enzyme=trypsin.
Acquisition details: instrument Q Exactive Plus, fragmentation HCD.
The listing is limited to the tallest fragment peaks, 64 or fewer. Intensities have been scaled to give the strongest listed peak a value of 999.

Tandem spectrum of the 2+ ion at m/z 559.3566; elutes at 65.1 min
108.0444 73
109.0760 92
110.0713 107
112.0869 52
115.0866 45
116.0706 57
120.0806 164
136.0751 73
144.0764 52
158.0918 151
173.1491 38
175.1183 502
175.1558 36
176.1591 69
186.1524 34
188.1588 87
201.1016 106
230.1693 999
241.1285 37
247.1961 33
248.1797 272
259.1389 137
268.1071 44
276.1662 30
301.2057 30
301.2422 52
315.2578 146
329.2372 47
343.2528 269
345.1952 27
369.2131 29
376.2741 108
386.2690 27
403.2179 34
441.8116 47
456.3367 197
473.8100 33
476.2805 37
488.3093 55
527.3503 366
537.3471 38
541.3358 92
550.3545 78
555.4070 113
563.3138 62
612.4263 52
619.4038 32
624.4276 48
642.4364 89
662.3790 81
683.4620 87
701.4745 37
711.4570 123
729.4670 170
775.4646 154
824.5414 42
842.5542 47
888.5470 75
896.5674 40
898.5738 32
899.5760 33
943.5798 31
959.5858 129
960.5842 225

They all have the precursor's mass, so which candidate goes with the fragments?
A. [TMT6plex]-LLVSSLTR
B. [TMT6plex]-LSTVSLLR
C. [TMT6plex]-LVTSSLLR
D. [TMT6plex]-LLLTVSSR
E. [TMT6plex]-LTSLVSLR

Choose A, [TMT6plex]-LLVSSLTR. Matched b and y ions stand at 12 for A, 3 for B, 3 for C, 5 for D and 3 for E.

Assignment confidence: 0.99
What each peak is: y1+ at 175.12 | y2+ at 276.17 | y4+ at 476.28 | y5+ at 563.31 | y6+ at 662.38 | y7+ at 775.46 | b1+ at 343.25 | b2+ at 456.34 | b3+ at 555.41 | b4+ at 642.44 | b5+ at 729.47 | b6+ at 842.55 | y1-NH3+ at 158.09 | y2-NH3+ at 259.14 | b4-H2O+ at 624.43 | b5-H2O+ at 711.46 | b6-H2O+ at 824.54 | a1+ at 315.26 | a5+ at 701.47 | precursor-H2O++ at 550.35 | R-NH3 immonium at 112.09 | tag ion at 230.17